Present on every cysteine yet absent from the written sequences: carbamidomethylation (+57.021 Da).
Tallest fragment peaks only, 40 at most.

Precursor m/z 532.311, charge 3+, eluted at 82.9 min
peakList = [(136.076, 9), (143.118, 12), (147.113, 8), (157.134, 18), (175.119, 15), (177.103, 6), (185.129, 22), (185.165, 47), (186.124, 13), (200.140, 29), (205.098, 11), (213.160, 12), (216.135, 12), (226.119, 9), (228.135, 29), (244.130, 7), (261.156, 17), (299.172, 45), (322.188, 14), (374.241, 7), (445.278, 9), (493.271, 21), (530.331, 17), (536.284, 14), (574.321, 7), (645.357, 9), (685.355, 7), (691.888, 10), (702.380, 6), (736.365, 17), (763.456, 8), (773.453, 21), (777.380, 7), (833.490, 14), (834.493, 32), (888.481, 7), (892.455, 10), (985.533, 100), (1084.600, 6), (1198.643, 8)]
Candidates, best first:
1. VIALNVPDKDIIER | 0.99
Mods: none; Calculated mass: 1593.9090 Da; Matched intensity: 65%; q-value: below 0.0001; Source protein: Adenylate kinase (adk, Q8RE31); Residues: 113-126; Protein's organism: Fusobacterium nucleatum; Residues the ladder does not order: V1-I2, A3-L4, I11-E13
Annotation: y1 175.12 | y4 530.33 | y5 645.36 | y6 773.45 | y7 888.48 | y8 985.53 | y8++ 493.27 | y9 1084.60 | y10 1198.64 | y12++ 691.89 | b2 213.16 | a2 185.17 | int. IA-CO 157.13 | int. IA 185.13 | int. LN-CO 200.14 | int. DK-CO 216.14 | int. LN 228.14 | int. DK 244.13 | int. ALN 299.17
Likely co-fragmented peptide: FGVSKEEIQEALNK [z=3] - y1 147.11 | b2 205.10 | y2 261.16 | y3 374.24 | y4 445.28 | y5 574.32 | y6 702.38 | b7 777.38

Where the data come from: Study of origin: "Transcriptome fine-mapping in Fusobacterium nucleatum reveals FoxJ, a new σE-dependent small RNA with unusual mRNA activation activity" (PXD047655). organism=Fusobacterium nucleatum subsp. nucleatum ATCC 23726. Digestion protease: trypsin. The peptide ions were fragmented by HCD; the mass spectrometer was Orbitrap Fusion.